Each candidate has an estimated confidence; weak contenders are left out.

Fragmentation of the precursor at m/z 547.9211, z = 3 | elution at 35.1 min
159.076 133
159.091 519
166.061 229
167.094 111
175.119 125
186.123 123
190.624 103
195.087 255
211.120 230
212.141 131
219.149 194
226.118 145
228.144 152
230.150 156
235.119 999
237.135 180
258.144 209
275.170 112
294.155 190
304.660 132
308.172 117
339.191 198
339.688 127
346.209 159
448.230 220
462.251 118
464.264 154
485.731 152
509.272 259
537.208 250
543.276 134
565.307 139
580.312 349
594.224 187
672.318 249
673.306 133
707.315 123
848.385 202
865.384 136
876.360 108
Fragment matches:
275.170  y2 +QK
346.209  y3 +A
509.272  y4 +Y
580.312  y5 +A
485.731  y8^2 +M[Oxidation]GW
228.144  b2 +AR
543.276  b5 +PM[Oxidation]A
672.318  b6 +E
876.360  b8 +M[Oxidation]G
258.144  y2-NH3
211.120  b2-NH3
308.172  b3-NH3
159.091  imm(W)
Sequence: ARPM[Oxidation]AEM[Oxidation]GWAYAQK
Match confidence: firm
Lower-ranked matches: none
Calculated mass: 1640.7439 Da; Precursor mass error: -1.5 ppm; Protein: Aminoglycoside phosphotransferase (Rmet_0972, Q1LPR8); Protein positions: 342-355; Order taken from the database: A1-R2, P3-A5, M7-G8, Q13-K14

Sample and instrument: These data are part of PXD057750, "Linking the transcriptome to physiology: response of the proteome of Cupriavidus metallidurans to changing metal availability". The origin of the sample is Cupriavidus metallidurans CH34. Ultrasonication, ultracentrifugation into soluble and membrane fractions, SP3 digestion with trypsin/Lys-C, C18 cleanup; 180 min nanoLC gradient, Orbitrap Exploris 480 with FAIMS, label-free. Recorded for this sample: medium: Tris-buffered mineral salt medium with sodium gluconate. Cleaved with trypsin. Peptides were fragmented with HCD and the spectra were recorded on Orbitrap Exploris 480.